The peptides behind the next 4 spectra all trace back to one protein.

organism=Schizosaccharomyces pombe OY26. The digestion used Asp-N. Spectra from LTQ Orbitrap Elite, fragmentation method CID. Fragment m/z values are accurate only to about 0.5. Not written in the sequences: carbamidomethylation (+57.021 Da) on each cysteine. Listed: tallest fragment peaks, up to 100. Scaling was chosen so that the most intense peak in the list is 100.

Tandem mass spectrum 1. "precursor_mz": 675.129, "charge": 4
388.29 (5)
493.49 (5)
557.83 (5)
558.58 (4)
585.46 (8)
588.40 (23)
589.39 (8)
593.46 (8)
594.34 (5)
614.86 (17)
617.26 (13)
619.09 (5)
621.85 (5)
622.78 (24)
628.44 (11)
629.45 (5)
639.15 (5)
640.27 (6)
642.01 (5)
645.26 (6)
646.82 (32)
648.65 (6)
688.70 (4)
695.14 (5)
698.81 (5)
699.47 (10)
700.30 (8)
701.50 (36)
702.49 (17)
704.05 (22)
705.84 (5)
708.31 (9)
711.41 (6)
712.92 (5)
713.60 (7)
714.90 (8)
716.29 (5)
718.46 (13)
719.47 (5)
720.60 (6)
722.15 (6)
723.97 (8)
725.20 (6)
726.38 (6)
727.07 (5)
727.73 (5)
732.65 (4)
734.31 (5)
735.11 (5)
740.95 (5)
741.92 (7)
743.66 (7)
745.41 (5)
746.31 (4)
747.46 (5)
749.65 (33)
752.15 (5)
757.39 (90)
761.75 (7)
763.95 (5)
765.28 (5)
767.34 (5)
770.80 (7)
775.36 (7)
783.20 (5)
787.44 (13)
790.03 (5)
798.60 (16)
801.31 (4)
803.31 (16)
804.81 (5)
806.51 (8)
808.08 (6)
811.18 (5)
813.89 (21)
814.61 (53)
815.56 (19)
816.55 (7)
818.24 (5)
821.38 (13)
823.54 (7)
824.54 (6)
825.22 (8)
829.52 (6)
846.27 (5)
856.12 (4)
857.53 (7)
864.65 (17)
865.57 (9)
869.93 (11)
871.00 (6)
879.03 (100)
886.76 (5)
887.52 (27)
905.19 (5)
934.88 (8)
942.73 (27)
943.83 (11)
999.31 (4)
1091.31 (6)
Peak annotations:
388.29: y4+
588.40: y6+ +SI
701.50: y7+ +I
814.61: y8+ +L
593.46: y11++ +NEK
645.26: b5+
716.29: b6+ +A
829.52: b7+ +L
757.39: b13++
813.89: b14++ +N
699.47: b12++ or b6-NH3+
942.73: y9+ or b16++
589.39: y6+ iso1
702.49: y7+ iso1
815.56: y8+ iso1
Sequence: DMLREALRELIGDNEKLISIGIAK (99%)

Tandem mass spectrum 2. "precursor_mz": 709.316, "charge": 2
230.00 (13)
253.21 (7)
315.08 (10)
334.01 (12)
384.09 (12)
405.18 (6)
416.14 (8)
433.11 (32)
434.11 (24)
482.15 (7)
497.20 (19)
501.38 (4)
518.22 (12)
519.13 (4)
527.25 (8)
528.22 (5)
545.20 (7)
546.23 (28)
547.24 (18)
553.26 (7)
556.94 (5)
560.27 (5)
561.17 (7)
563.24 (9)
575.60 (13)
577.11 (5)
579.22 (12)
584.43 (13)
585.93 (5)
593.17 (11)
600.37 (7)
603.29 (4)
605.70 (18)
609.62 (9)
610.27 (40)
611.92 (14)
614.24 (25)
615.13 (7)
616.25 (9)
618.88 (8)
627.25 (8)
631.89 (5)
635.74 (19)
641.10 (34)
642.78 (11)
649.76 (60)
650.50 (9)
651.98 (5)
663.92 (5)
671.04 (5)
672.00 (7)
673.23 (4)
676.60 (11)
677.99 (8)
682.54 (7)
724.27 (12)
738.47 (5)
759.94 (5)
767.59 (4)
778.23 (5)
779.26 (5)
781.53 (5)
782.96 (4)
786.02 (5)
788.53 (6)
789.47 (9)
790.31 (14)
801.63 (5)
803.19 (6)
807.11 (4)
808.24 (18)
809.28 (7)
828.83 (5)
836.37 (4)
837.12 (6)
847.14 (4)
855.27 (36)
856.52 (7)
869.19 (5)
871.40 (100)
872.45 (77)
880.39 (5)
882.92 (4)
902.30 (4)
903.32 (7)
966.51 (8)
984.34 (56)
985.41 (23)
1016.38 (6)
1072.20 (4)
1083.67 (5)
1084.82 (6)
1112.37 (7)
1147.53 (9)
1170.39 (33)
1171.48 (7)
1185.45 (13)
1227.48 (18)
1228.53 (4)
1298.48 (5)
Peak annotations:
434.11: y4+
563.24: y5+ +E
808.24: y7+ +NM
384.09: b3+ +DHM
497.20: b4+ +L
610.27: b5+ +I
724.27: b6+ +N
855.27: b7+ +M
984.34: b8+ +E
1170.39: b9+ +W
1227.48: b10+ +G
614.24: b10++
1298.48: b11+ +A
649.76: b11++
230.00: y3-H2O+
416.14: y4-H2O+
545.20: y5-H2O+
790.31: y7-H2O+
903.32: y8-H2O+
1016.38: y9-H2O+
1147.53: y10-H2O+
642.78: y11-H2O++
593.17: b5-NH3+
809.28: y7+ iso1
985.41: b8+ iso1
1171.48: b9+ iso1
1228.53: b10+ iso1
Sequence: DHMLINMEWGAT (99%)

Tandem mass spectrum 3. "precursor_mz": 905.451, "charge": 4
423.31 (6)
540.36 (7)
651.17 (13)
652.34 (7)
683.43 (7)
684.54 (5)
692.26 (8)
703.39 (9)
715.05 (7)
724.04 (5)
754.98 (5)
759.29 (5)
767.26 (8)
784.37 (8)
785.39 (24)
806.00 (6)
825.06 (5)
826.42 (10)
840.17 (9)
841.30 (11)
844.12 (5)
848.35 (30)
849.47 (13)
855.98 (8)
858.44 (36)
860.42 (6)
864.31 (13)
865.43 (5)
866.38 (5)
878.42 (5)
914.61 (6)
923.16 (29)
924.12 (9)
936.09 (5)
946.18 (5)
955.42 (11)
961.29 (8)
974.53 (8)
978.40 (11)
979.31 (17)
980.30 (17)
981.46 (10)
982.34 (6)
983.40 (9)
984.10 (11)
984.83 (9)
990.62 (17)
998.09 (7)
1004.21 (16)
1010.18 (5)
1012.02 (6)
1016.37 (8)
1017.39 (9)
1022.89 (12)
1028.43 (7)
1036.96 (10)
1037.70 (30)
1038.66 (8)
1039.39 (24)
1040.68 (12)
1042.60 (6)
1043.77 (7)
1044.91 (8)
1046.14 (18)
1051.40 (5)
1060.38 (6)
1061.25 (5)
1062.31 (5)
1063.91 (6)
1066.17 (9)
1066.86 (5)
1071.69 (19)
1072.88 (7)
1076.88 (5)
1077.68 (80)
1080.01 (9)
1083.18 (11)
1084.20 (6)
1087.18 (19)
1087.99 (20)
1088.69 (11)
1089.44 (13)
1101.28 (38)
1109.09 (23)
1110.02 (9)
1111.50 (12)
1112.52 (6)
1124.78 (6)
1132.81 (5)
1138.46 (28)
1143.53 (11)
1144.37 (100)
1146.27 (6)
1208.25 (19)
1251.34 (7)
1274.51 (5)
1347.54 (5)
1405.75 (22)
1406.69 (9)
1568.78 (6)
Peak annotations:
423.31: y3+ +KEF
878.42: y7+
1405.75: y12+
703.39: y12++
1568.78: y13+ +Y
923.16: y15++ +FE
980.30: y16++ +D
1037.70: y17++ +N
1087.18: y18++ +V
1143.53: y19++ +L
848.35: y21+++ +KK
1039.39: y26+++
1101.28: y28+++ +AN
651.17: b5+
978.40: b8+ +QQA
724.04: b12++
1109.09: b28+++
860.42: y7-H2O+
974.53: y8-NH3+
961.29: b8-NH3+ or b16++
1077.68: y27+++ or b9+
652.34: b5+ iso1
1406.69: y12+ iso1
Sequence: [+42.0106]-M[+15.9949]EANFQQAVKKLVNDFEYPTESLREAVKEF (99%)

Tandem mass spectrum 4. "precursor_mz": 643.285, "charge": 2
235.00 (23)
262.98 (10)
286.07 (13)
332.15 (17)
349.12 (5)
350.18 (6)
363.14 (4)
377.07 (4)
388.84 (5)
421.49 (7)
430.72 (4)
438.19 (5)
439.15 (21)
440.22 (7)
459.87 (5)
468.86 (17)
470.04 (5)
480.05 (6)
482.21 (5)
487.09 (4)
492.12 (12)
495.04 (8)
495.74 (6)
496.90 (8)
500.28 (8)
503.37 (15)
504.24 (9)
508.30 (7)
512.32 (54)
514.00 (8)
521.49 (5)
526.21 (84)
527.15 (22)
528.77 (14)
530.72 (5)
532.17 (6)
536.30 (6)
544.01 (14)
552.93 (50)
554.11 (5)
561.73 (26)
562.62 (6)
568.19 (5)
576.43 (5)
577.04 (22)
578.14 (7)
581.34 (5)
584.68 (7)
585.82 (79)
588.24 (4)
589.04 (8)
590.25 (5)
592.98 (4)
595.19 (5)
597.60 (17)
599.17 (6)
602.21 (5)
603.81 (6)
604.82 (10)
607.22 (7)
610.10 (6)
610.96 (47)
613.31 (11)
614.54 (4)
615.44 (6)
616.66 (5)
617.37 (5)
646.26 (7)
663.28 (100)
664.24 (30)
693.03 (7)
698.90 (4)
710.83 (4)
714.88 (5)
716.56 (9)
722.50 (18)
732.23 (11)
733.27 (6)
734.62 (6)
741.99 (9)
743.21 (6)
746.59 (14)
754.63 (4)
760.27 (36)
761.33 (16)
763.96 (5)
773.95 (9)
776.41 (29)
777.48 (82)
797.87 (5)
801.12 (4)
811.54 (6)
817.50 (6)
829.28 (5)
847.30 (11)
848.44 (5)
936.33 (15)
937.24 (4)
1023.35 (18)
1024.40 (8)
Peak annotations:
439.15: y3+ +TRY
526.21: y4+ +S
663.28: y5+ +H
776.41: y6+ +L
936.33: y7+ +C
468.86: y7++
1023.35: y8+ +S
512.32: y8++
585.82: y9++ +F
262.98: b2+ +DF
350.18: b3+ +S
760.27: b6+ +CLH
847.30: b7+ +S
552.93: b9++ +TR
646.26: y5-NH3+
503.37: y8-H2O++
492.12: b4-H2O+
829.28: b7-H2O+
235.00: a2+
482.21: a4+
732.23: a6+
332.15: b3-H2O+ or y5++
440.22: y3+ iso1
527.15: y4+ iso1
664.24: y5+ iso1
761.33: b6+ iso1
848.44: b7+ iso1
937.24: y7+ iso1
1024.40: y8+ iso1
Sequence: DFSCLHSTRY (99%)

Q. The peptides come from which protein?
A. Hexokinase-2 (hxk2, P50521).

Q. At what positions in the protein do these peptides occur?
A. MEANFQQAVKKLVNDFEYPTESLREAVKEF (1-30), DHMLINMEWGAT (245-256), DFSCLHSTRY (257-266), DMLREALRELIGDNEKLISIGIAK (410-433).

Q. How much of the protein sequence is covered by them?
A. Coverage = 76/455 residues = 17%.